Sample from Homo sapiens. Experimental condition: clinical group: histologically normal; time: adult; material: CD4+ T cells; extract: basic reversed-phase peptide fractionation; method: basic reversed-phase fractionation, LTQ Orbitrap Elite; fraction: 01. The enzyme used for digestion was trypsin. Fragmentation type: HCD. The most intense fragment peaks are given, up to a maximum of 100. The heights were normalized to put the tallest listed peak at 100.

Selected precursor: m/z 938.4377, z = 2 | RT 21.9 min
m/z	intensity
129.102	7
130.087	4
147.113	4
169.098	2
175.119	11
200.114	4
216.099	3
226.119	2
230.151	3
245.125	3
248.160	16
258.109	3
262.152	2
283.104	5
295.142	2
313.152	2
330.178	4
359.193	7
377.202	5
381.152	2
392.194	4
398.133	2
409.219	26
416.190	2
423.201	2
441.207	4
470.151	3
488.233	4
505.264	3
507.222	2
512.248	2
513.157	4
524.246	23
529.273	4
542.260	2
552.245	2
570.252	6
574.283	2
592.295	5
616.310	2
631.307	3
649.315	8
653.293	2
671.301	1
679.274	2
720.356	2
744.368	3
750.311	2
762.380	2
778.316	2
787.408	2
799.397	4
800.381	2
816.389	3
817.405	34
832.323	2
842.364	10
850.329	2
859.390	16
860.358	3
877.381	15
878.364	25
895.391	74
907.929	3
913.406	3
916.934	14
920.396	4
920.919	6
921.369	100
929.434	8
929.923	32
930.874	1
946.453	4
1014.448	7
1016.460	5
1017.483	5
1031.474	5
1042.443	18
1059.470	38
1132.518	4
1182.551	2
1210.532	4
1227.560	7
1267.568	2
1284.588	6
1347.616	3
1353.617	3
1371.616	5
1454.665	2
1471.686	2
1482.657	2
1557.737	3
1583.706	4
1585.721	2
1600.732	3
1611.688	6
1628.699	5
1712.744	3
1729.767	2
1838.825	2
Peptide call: [Carbamyl]-RSELSQDAEPAGSQETK
Match probability: 0.99
Not ruled out: none
Mods: carbamylation on the N-terminus; Molecular formula: C74H122N24O33; Calculated monoisotopic mass: 1874.8606 Da; Matched intensity: 47%; Cleavages seen: 15 of 16
Peaks accounted for: 147.113 (y1); 248.160 (y2); 377.202 (y3); 505.264 (y4); 592.295 (y5); 649.315 (y6); 720.356 (y7); 817.405 (y8); 946.453 (y9); 1017.483 (y10); 1132.518 (y11); 1347.616 (y13); 200.114 (b1); 416.190 (b3); 529.273 (b4); 616.310 (b5); 744.368 (b6); 859.390 (b7); 1059.470 (b9); 1227.560 (b11); 1284.588 (b12); 1371.616 (b13); 1628.699 (b15); 1729.767 (b16); 129.102 (y1-H2O); 130.087 (y1-NH3); 230.151 (y2-H2O); 359.193 (y3-H2O); 488.233 (y4-NH3); 574.283 (y5-H2O); 631.307 (y6-H2O); 799.397 (y8-H2O); 800.381 (y8-NH3); 512.248 (b4-NH3); 842.364 (b7-NH3); 913.406 (b8-NH3); 1042.443 (b9-NH3); 570.252 (b10-NH3^2); 1210.532 (b11-NH3); 1267.568 (b12-NH3); 1353.617 (b13-H2O); 1482.657 (b14-NH3); 1611.688 (b15-NH3); 1712.744 (b16-NH3); 1031.474 (a9); 1600.732 (a15); 929.434 (precursor-H2O^2); 929.923 (precursor-NH3^2); 169.098 (PA internal); 216.099 (SQ internal); 226.119 (PAG internal); 258.109 (QE internal); 313.152 (PAGS internal); 441.207 (PAGSQ internal)